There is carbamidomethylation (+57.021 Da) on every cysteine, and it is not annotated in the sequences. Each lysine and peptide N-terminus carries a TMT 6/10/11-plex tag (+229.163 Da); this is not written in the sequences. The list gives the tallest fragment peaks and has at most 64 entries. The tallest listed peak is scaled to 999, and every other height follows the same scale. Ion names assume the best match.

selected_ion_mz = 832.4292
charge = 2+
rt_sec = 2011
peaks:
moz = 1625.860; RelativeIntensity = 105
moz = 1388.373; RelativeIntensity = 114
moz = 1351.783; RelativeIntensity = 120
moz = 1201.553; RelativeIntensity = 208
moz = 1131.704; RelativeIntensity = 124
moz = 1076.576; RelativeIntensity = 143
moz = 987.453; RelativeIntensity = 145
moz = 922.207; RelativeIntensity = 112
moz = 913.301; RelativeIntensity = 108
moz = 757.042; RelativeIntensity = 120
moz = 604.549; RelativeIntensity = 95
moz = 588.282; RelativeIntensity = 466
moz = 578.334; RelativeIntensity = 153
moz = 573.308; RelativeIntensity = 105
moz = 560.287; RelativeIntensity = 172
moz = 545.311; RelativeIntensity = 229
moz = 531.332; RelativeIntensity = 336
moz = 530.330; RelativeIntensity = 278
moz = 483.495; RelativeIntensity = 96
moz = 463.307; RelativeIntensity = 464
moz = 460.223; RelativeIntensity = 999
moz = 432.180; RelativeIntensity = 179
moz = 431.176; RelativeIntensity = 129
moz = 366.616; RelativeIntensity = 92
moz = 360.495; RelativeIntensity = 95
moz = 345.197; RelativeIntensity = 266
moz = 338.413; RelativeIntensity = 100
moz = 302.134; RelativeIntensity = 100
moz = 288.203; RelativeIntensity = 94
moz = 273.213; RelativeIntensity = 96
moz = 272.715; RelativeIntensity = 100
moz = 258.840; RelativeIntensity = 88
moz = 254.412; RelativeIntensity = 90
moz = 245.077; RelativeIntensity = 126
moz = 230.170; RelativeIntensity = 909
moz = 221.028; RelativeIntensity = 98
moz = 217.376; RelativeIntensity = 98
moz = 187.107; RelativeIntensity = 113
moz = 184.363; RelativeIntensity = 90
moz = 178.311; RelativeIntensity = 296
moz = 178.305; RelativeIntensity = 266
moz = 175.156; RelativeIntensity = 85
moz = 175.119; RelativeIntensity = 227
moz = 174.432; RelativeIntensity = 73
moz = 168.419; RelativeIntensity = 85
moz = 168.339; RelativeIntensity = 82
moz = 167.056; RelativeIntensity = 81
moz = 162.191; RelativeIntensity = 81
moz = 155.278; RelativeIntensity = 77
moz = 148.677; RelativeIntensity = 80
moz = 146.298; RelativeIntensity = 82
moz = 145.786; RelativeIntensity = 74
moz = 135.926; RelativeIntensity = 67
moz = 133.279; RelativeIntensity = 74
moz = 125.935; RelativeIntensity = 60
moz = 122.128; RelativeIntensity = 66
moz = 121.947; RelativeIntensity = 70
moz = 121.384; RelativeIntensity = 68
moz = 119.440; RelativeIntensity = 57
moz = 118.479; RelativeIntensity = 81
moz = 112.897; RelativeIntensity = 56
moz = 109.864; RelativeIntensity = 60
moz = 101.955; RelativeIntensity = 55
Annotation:
y2+ +SK: 463.307
y3+ +D: 578.334
y9+: 1076.576
b1+ +D: 345.197
b2+ +D: 460.223
b3+ +Q: 588.282
b8+: 987.453
b10+ +VD: 1201.553
a3+: 560.287
int(VDS): 302.134
intact tag: 230.170
Putative peptide: DDQPSSGAVDSK - 0.99
Mods: only the fixed ones
Calculated monoisotopic mass: 1662.8466 Da
Cleavages seen: 6 of 11
Source protein: Rho GTPase-activating protein 18 (Arhgap18, Q8K0Q5)
Protein positions: 203-214
Organism: Mus musculus
Residues the ladder does not order: P4-A8, S11-K12

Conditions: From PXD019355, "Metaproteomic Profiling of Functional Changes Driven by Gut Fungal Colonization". organism=Mus musculus. Experimental condition: material: jejunal tissue. Cleavage enzyme: trypsin. Acquisition details: instrument Orbitrap Fusion Lumos, fragmentation HCD.